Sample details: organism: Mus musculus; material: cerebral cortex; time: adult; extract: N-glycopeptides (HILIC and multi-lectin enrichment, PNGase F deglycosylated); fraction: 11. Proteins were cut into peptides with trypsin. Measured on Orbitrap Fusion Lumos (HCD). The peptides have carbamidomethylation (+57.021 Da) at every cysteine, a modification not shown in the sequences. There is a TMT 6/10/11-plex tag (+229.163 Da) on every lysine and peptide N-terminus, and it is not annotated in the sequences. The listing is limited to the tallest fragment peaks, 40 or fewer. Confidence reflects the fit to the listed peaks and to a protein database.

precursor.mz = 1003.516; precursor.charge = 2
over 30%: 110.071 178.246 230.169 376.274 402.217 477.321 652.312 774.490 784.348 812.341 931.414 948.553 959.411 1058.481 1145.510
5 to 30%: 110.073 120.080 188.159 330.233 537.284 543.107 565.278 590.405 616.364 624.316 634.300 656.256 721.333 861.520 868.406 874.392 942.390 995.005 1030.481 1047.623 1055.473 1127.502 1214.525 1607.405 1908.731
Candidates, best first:
- GN(+0.98)YSCFVSSPSITK	firm
Calculated monoisotopic mass: 2005.0232 Da
Intensity explained: 81%
Bonds covered: 11 of 13
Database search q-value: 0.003
Order taken from the database: G1-N2, P10-S11
Assigned peaks: 402.217 = b2 | 230.169 = whole tag | 774.490 = y5 | 959.411 = b6 | 931.414 = a6 | 812.341 = b5 | 477.321 = y2 | 784.348 = a5 | 652.312 = b4 | 376.274 = y1 | 1058.481 = b7 | 1145.510 = b8 | 948.553 = y7 | 565.278 = b3 | 1030.481 = a7 | 537.284 = a3 | 861.520 = y6 | 624.316 = a4 | 590.405 = y3 | 942.390 = b6-17 | 1214.525 = b9-18 | 120.080 = imm(F) | 995.005 = parent-17^2 | 634.300 = b4-18 | 1047.623 = y8 | 1127.502 = b8-18